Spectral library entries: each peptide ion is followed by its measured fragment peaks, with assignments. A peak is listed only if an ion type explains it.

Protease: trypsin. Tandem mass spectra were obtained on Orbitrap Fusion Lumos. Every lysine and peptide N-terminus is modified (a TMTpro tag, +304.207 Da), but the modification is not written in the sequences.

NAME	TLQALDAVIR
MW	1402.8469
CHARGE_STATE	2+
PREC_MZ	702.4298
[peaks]
175.12 / 32.7% <y1>
271.18 / 9.9% <y2-NH3>
288.20 / 2.2% <y2>
300.15 / 4.5% <int. ALD>
305.21 / 6.1% <tag ion>
378.27 / 3.8% <a1>
387.27 / 3.7% <y3>
406.26 / 18.7% <b1>
441.28 / 2.6% <y4-NH3>
458.31 / 100.0% <y4>
519.35 / 9.0% <b2>
573.34 / 4.9% <y5>
647.40 / 20.6% <b3>
686.42 / 4.1% <y6>
693.42 / 6.0% <precursor-H2O++>
693.91 / 5.5% <precursor-NH3++>
718.44 / 24.2% <b4>
757.45 / 11.5% <y7>
831.52 / 9.8% <b5>
867.51 / 2.5% <y8-H2O>
868.49 / 2.7% <y8-NH3>
885.51 / 9.8% <y8>
946.55 / 39.2% <b6>
998.59 / 15.2% <y9>
1017.59 / 21.8% <b7>
1099.64 / 7.7% <b8-NH3>
1116.66 / 10.5% <b8>
Estimated confidence: confident, 99%

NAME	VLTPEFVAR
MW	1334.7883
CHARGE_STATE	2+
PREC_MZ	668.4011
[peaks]
175.12 / 99.1% <y1>
229.13 / 20.6% <y2-NH3>
305.21 / 86.3% <tag ion>
374.17 / 32.8% <int. PEF>
376.29 / 50.3% <a1>
404.28 / 79.7% <b1>
492.29 / 94.6% <y4>
517.37 / 49.9% <b2>
618.41 / 82.8% <b3>
659.40 / 19.2% <precursor-H2O++>
701.36 / 33.7% <y6-NH3>
718.39 / 37.6% <y6>
819.43 / 30.4% <y7>
844.51 / 66.5% <b5>
932.52 / 100.0% <y8>
991.57 / 31.7% <b6>
Estimated confidence: confident, 99%

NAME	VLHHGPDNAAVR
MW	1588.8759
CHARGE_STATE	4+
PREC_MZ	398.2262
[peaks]
110.07 / 42.3% <imm. H>
158.09 / 20.0% <y1-NH3>
175.12 / 61.3% <y1>
257.16 / 13.9% <y2-NH3>
274.19 / 59.6% <y2>
275.12 / 7.3% <int. HH>
305.21 / 18.9% <tag ion>
345.22 / 100.0% <y3>
376.29 / 19.0% <a1>
396.24 / 19.1% <b4++>
404.28 / 64.6% <b1>
407.17 / 11.7% <int. HGPD>
416.26 / 20.1% <y4>
424.76 / 73.3% <b5++>
517.37 / 38.9% <b2>
530.30 / 8.5% <y5>
530.80 / 31.1% <b7++>
579.31 / 9.1% <b8-NH3++>
587.82 / 26.7% <b8++>
626.43 / 18.5% <a3>
654.43 / 62.7% <b3>
725.36 / 2.8% <y7-NH3>
763.49 / 4.0% <a4>
782.38 / 3.8% <y8-NH3>
791.49 / 6.7% <b4>
Estimated confidence: confident, 99%

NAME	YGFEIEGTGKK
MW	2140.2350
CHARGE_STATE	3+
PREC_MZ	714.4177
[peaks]
305.21 / 47.6% <tag ion>
440.28 / 22.0% <a1>
451.32 / 100.0% <y1>
468.28 / 37.3% <b1>
525.30 / 10.9% <b2>
549.86 / 29.3% <y5++>
614.38 / 19.8% <y6++>
672.37 / 17.0% <b3>
708.42 / 40.9% <precursor-H2O+++>
708.74 / 26.9% <precursor-NH3+++>
801.41 / 43.4% <b4>
837.49 / 36.4% <y10++>
845.97 / 19.8% <b10++>
914.49 / 26.5% <b5>
1043.54 / 20.1% <b6>
1098.71 / 21.6% <y5>
1227.75 / 17.5% <y6>
Estimated confidence: confident, 99%